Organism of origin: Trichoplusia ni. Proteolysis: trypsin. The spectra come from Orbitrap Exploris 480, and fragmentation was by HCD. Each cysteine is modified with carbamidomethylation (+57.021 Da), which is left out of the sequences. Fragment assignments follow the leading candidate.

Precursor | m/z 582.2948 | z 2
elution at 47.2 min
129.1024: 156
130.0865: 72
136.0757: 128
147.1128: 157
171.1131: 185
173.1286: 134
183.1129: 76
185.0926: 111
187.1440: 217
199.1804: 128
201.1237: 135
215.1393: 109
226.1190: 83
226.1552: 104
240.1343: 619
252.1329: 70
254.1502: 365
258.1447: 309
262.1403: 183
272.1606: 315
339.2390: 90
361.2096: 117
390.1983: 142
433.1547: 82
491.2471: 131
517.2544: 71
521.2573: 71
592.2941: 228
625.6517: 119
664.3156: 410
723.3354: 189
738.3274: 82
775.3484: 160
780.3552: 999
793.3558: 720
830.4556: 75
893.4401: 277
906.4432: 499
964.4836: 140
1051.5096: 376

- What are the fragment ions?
  129.1024 -> y1-H2O; 130.0865 -> y1-NH3; 147.1128 -> y1; 240.1343 -> b3-H2O; 258.1447 -> b3; 262.1403 -> y2; 361.2096 -> y3; 433.1547 -> int ESSE; 664.3156 -> y6; 775.3484 -> y7-H2O; 793.3558 -> y7; 906.4432 -> y8

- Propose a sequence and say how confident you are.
  GSLLESSEVDK 99%